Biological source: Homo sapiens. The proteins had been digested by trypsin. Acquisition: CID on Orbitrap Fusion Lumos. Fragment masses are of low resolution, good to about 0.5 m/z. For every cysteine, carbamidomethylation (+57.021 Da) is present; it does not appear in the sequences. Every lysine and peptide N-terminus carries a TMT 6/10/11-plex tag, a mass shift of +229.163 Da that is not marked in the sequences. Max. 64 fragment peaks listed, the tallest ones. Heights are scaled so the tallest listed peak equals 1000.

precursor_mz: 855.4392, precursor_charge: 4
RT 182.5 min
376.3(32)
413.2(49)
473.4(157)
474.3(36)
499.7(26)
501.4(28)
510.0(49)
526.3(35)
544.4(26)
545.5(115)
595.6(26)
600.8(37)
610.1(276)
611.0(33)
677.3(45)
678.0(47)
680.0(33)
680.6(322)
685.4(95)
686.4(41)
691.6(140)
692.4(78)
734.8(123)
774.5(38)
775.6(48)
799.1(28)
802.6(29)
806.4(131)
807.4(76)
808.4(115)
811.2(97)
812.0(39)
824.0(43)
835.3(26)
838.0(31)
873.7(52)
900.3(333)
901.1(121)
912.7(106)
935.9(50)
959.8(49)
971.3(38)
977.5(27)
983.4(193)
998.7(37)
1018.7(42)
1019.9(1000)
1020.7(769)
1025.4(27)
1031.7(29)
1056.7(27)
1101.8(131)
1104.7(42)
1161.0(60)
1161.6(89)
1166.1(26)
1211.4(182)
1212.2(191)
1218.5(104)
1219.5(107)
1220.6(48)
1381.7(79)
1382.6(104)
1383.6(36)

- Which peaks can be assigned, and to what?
  376.3 y1 | 685.4 y4 | 971.3 y13++ | 1019.9 y14++ | 734.8 y15+++ | 806.4 b5 | 1218.5 b9 | 610.1 b9++ | 1381.7 b10 | 691.6 b10++ | 811.2 b13++ | 473.4 y2-H2O | 900.3 y11++ or b15-H2O++ | 686.4 y4 13C | 807.4 b5 13C

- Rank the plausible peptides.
  1) MMAENPDAEYPAAPVYSYFKPPDK - almost certain